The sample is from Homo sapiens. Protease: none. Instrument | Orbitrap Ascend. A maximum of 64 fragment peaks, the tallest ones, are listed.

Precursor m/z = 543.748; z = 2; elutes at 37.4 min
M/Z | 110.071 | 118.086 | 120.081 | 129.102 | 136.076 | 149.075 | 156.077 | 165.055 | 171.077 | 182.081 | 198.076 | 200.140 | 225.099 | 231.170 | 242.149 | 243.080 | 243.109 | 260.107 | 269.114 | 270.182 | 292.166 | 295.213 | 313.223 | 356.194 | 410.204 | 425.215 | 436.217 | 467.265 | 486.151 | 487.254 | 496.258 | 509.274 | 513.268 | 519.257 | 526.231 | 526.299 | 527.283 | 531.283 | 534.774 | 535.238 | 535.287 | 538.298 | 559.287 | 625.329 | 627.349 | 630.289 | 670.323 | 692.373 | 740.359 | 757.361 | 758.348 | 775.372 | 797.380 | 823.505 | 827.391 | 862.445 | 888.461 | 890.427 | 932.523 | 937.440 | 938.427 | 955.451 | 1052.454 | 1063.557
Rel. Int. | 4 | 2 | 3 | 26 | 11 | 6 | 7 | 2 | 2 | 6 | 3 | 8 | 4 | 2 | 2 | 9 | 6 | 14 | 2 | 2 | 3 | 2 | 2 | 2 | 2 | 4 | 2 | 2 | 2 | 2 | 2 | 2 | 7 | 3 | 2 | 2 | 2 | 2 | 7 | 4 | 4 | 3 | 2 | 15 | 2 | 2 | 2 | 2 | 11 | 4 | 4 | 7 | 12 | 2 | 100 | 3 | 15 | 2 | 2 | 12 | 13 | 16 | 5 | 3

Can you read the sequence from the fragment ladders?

Charge 2+ and m/z 543.748 put the neutral mass of the precursor at 1085.481 Da.

y-ion series, C-terminus onward, starting at 19.018 (water plus a proton):
y1 182.081: +163.063 = Y
y2 269.114: +87.033 = S
y3 425.215: +156.101 = R
y4 538.298: +113.083 = L/I
y5 625.329: +87.031 = S
y6 740.359: +115.030 = D
y7 827.391: +87.032 = S
y8 955.451: +128.060 = Q
From the final y ion to the whole peptide (MH+): 131.04 = M

The match is the peptide MQSDSIRSY. Its calculated mass is 1085.481 Da. The masses do not tell L from I, so that choice is not read from the ladders.

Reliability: 0.99
Assignments: y7 at 827.391, y8 at 955.451, y5 at 625.329, b2 at 260.107, y8-NH3 at 938.427, y8-H2O at 937.440, y6 at 740.359, imm(Y) at 136.076, b2-NH3 at 243.080, y1 at 182.081, y3 at 425.215, precursor-NH3++ at 535.238, y4 at 538.298, y2 at 269.114
Apparently also in the isolation window: AKIQQYISH (2+, m/z 544.30): y1 at 156.077, b2 at 200.140, y2 at 243.109, b3 at 313.223, y3 at 356.194, y4 at 519.257, y6 at 775.372, y7 at 888.461, b8 at 932.523